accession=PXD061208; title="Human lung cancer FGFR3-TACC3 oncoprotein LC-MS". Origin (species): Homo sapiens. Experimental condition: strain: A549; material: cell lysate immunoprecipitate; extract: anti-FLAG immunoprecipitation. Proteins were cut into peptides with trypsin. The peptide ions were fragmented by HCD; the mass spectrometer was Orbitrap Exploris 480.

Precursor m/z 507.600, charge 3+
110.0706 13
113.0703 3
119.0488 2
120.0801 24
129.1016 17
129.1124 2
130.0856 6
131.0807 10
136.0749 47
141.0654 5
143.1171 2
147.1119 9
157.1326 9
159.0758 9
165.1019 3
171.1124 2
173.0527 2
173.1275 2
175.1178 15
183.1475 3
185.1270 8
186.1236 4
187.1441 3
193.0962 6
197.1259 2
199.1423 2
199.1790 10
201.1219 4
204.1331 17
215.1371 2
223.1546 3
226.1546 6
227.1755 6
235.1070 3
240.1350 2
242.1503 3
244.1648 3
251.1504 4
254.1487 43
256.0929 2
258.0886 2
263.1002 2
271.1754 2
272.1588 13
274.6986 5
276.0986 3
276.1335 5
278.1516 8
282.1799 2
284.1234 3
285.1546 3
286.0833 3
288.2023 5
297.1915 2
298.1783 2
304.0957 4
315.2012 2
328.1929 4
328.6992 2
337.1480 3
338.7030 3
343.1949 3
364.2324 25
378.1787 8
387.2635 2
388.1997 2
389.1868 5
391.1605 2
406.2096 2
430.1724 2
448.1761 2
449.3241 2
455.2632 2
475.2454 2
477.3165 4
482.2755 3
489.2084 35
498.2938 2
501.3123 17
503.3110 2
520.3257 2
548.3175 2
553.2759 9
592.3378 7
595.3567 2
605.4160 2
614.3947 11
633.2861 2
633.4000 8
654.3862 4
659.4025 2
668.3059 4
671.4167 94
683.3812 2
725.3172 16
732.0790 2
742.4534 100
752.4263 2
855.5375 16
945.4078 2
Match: LLHIVGYGDFQMK (confidence 99%)
Modified residues: none
Theoretical neutral mass: 1519.7857 Da
Backbone bonds with an ion: 11 of 12
From protein: Pre-rRNA-processing protein TSR1 homolog (TSR1, Q2NL82)
Position in protein: 288-300
Precursor neutral mass: 1519.778 Da
Order taken from the database: none
Assignments:
147.1119: y1
278.1516: y2
406.2096: y3
553.2759: y4
668.3059: y5
725.3172: y6
945.4078: y8
227.1755: b2
364.2324: b3
477.3165: b4
633.4000: b6
129.1016: y1-H2O
130.0856: y1-NH3
388.1997: y3-H2O
389.1868: y3-NH3
199.1790: a2
449.3241: a4
391.1605: internal DFQ
110.0706: imm. H
120.0801: imm. F
136.0749: imm. Y